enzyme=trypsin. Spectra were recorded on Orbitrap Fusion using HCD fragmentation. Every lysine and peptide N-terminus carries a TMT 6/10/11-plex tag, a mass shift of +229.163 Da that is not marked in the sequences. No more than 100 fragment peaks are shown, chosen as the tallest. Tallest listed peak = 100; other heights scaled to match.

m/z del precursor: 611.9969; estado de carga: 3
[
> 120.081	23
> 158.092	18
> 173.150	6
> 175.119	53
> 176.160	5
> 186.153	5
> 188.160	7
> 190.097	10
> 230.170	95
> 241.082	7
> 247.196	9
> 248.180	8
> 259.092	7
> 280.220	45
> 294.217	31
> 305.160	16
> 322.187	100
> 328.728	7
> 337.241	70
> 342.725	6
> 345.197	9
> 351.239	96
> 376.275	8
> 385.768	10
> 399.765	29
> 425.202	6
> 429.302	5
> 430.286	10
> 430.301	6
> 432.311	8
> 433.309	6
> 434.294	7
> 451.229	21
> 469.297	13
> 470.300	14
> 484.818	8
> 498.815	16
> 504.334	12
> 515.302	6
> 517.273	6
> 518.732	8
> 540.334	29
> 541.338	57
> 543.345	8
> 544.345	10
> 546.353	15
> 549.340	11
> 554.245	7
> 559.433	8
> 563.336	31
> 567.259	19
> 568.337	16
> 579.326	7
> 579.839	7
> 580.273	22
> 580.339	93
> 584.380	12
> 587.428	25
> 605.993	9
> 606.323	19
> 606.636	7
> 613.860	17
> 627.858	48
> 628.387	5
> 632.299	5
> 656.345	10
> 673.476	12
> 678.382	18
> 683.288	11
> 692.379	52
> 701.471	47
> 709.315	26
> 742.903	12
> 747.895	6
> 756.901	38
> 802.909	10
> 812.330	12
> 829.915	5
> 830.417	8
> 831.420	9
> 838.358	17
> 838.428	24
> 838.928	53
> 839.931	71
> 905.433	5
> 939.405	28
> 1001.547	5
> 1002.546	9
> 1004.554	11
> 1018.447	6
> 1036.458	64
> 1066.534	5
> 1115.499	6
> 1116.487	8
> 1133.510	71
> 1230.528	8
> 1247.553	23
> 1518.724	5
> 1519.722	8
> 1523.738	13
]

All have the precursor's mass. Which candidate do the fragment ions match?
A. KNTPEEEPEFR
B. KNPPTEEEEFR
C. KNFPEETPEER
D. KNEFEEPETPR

B, i.e. KNPPTEEEEFR. A count of matched b and y ions gives 13 for A, 22 for B, 8 for C and 8 for D.

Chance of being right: 0.99
Fragment ions: F immonium 120.081, y1-NH3+ 158.092, y1+ 175.119, whole tag 230.170, int EE-H2O 241.082, int EE 259.092, b1++ 294.217, y2-NH3+ 305.160, y2+ 322.187, b2-NH3++ 342.725, b2++ 351.239, b3++ 399.765, int PPTE 425.202, y3+ 451.229, b5++ 498.815, y8++ 518.732, int PPTEE 554.245, a1+ 559.433, b6++ 563.336, y9++ 567.259, y4+ 580.273, b1+ 587.428, parent-H2O+++ 605.993, parent-NH3+++ 606.323, b7++ 627.858, a2+ 673.476, int PPTEEE 683.288, b8++ 692.379, b2+ 701.471, y5+ 709.315, b9-H2O++ 747.895, b9++ 756.901, y6+ 838.358, y7+ 939.405, y8-H2O+ 1018.447, y8+ 1036.458, y9-H2O+ 1115.499, y9-NH3+ 1116.487, y9+ 1133.510, y10-NH3+ 1230.528, y10+ 1247.553